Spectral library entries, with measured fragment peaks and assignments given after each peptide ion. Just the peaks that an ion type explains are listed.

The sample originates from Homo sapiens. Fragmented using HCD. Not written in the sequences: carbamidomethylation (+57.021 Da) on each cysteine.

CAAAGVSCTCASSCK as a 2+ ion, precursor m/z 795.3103
129.10		3 y1-H2O
133.04		12 a1
204.08		35 a2
232.07		38 b2
299.17		3 internal-AAGV
303.11		100 b3
307.14		4 y2
346.15		4 a4
374.15		11 b4
394.17		13 y3
431.17		7 b5
481.20		12 y4
502.24		10 a6
530.23		10 b6
552.24		3 y5
712.27		9 y6
813.31		11 y7
973.35		14 y8
1060.38		59 y9
1159.45		12 y10
1216.47		42 y11
1287.51		23 y12
1358.54		12 y13
How sure: very high

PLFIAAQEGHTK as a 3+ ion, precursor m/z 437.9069
110.07		30 immonium H
120.08		56 immonium F
129.10		17 y1-H2O
147.11		10 y1
183.15		100 a2
195.09		19 internal-GH
211.14		92 b2
233.17		99 internal-LF-CO
239.11		14 internal-HT
248.16		25 y2
261.16		40 internal-LF
296.14		14 internal-GHT
306.12		10 internal-EGH-H2O
324.13		12 internal-EGH
332.20		11 internal-FIA
358.21		91 b3
367.21		13 y3-H2O
385.22		12 y3
424.23		15 y4-H2O
425.18		11 internal-EGHT
442.24		35 y4
443.30		28 a4
471.30		38 b4
514.34		21 a5
542.33		41 b5
553.28		20 y5-H2O
571.28		34 y5
681.33		10 y6-H2O
682.32		37 y6-NH3
770.38		19 y7
841.42		26 y8
How sure: very high